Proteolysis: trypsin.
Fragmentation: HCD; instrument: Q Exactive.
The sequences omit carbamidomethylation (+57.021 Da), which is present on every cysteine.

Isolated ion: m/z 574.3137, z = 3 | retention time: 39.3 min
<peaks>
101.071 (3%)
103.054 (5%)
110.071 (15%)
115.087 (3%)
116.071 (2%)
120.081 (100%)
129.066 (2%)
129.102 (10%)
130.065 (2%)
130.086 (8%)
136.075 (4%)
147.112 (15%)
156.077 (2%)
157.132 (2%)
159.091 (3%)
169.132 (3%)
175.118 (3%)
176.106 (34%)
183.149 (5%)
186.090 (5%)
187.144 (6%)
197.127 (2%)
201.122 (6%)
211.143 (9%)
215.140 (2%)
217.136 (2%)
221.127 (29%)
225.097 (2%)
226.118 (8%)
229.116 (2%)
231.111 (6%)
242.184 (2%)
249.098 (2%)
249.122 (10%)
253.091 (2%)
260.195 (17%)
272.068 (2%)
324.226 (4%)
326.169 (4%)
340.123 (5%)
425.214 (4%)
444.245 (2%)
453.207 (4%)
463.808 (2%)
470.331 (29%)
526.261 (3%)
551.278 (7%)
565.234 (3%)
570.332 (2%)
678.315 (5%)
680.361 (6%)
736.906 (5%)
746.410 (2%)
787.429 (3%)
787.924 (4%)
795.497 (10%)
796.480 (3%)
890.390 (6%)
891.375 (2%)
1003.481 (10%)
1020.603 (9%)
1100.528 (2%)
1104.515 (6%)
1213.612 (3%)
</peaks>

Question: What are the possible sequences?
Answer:
- FTISDHPQPIDPLLK, probability 99%

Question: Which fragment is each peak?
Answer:
immonium Q: 101.071
immonium H: 110.071
immonium F: 120.081
y1-H2O: 129.102
y1-NH3: 130.086
y1: 147.112
int. PI-CO: 183.149
y3²⁺: 187.144
int. TI-H2O: 197.127
int. IS: 201.122
int. PI: 211.143
int. TI: 215.140
a2: 221.127
int. DH-CO: 225.097
int. PQ: 226.118
int. ID: 229.116
b2-H2O: 231.111
y2-H2O: 242.184
b2: 249.122
int. DH: 253.091
y2: 260.195
int. PLL: 324.226
int. PID: 326.169
int. SDH: 340.123
int. ISDH: 453.207
y4: 470.331
int. PQPID: 551.278
y10-H2O²⁺: 570.332
y12²⁺: 680.361
y13²⁺: 736.906
y14²⁺: 787.429
y14²⁺ isotope: 787.924
y7: 795.497
y9: 1020.603